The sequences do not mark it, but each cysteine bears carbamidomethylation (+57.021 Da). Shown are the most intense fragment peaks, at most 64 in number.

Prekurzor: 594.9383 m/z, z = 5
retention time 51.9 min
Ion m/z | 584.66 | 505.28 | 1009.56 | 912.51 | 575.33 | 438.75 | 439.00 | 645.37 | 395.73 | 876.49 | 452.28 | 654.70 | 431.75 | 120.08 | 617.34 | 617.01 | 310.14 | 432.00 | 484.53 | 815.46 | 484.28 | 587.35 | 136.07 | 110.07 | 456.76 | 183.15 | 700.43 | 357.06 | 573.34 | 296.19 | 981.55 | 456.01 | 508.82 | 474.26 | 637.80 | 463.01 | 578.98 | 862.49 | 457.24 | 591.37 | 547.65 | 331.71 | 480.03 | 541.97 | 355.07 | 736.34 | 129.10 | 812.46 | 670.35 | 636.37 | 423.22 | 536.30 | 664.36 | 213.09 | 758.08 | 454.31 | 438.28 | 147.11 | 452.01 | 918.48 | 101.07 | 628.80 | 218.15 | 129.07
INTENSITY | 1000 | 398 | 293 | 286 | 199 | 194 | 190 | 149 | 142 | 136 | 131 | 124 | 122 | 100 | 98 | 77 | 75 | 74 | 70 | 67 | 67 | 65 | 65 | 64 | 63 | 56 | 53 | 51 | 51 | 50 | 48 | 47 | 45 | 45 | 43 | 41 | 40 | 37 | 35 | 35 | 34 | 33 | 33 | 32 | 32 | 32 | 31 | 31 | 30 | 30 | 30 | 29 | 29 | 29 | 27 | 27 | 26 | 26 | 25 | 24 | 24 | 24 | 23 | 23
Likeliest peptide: RIIAHAQLLEQHRGQPLPPDLLQQAK
Estimated confidence: 99%
Elemental formula: C132H220N42O36
Theoretical neutral mass: 2969.6675 Da
Precursor error: -4.2 ppm
Share of listed intensity explained: 69%
Bond coverage: 18 of 25
Protein match: Multifunctional protein CAD (CAD, P27708)
Residues the ladder does not order: R1-A4, Q11-G14
Explained peaks: 147.11 y1 +K; 218.15 y2 +A; 474.26 y4 +QQ; 587.35 y5 +L; 700.43 y6 +L; 815.46 y7 +D; 912.51 y8 +P; 456.76 y8++; 1009.56 y9 +P; 505.28 y9++; 454.31 b4; 591.37 b5 +H; 296.19 b5++; 331.71 b6++ +A; 395.73 b7++ +Q; 452.28 b8++ +L; 508.82 b9++ +L; 573.34 b10++ +E; 812.46 b14++; 541.97 b14+++; 876.49 b15++ +Q; 584.66 b15+++; 617.01 b16+++ +P; 981.55 b17++ +L; 654.70 b17+++; 129.10 y1-H2O; 457.24 y4-NH3; 645.37 b6-NH3; 213.09 internal PD; 310.14 internal PPD; 423.22 internal LPPD; 536.30 internal PPDLL; 664.36 internal PPDLLQ; 101.07 Q immonium; 110.07 H immonium; 617.34 b16+++ isotope

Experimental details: The biological material was derived from Homo sapiens. Sample details: strain: HEK293; material: cells; method: SILAC labelling; fraction: 06. Digestion of the proteins employed trypsin. MS/MS fragmentation: HCD.